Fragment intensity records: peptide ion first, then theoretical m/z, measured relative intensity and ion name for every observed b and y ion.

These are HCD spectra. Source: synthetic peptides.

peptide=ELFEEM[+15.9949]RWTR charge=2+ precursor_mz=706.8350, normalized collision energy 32
175.119 999 y1
243.134 717 b2
276.167 202 y2
383.195 414 y5^2
390.202 141 b3
447.716 222 y6^2
462.246 434 y3
519.245 91 b4
585.772 101 y8^2
618.347 91 y4
642.314 343 y9^2
648.288 91 b5
951.424 61 b7
1137.503 20 b8
1238.551 71 b9

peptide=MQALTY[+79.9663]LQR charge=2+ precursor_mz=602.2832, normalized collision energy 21
175.119 60 y1
260.106 739 b2
303.178 40 y2
331.143 460 b3
444.228 160 b4
472.734 20 y7^2
536.763 160 y8^2
545.275 50 b5
659.291 160 y4
760.339 460 y5
788.305 20 b6
873.423 400 y6
901.389 20 b7
944.460 999 y7
1029.448 30 b8
1072.519 20 y8

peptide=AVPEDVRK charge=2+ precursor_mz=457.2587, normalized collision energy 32
147.113 20 y1
171.113 70 b2
372.206 999 y6^2
402.282 150 y3
517.309 120 y4
646.352 160 y5
743.405 370 y6

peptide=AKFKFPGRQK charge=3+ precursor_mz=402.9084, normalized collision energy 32
147.113 30 y1
200.139 80 b2
293.177 210 y5^2
311.689 20 b5^2
347.208 50 b3
366.711 60 y6^2
430.759 50 y7^2
431.272 40 y3
475.303 10 b4
488.294 180 y4
504.293 110 y8^2
585.347 999 y5
732.415 509 y6
860.510 60 y7
1007.578 20 y8

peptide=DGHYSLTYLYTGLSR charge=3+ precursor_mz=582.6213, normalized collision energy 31
175.119 80 y1
262.151 60 y2
267.156 40 y5^2
310.115 100 b3
348.687 30 y6^2
375.235 80 y3
387.674 30 b7^2
432.257 559 y4
469.206 40 b8^2
473.178 110 b4
525.748 20 b9^2
533.304 869 y5
560.210 80 b5
657.804 20 b11^2
673.294 100 b6
696.367 999 y6
774.342 300 b7
809.452 230 y7
937.405 320 b8
972.515 70 y8
1050.489 170 b9

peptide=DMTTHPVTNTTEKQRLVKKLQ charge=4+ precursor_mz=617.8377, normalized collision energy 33
147.076 811 y1
247.075 283 b2
260.160 207 y2
348.122 75 b3
380.924 19 y9^3
388.255 170 y3
423.938 19 y10^3
457.621 38 y11^3
491.303 75 y12^3
506.835 57 y8^2
516.350 113 y4
529.318 38 y13^3
549.748 38 b10^2
563.000 113 y14^3
570.882 207 y9^2
586.229 132 b5
596.023 38 y15^3
615.419 38 y5
628.374 471 y16^3
635.404 283 y10^2
674.060 415 y17^3
685.928 339 y11^2
707.743 94 y18^3
736.451 264 y12^2
741.425 547 y19^3
782.350 94 b7
793.473 189 y13^2
843.997 415 y14^2
883.398 57 b8
893.531 113 y15^2
942.057 999 y16^2
997.441 57 b9
1010.587 57 y17^2

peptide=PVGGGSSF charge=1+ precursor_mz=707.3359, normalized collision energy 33
166.086 150 y1
197.128 759 b2
253.118 699 y2
254.150 789 b3
311.171 480 b4
340.150 270 y3
368.193 400 b5
397.172 80 y4
454.193 140 y5
455.225 529 b6
511.215 999 y6
542.257 400 b7
610.283 350 y7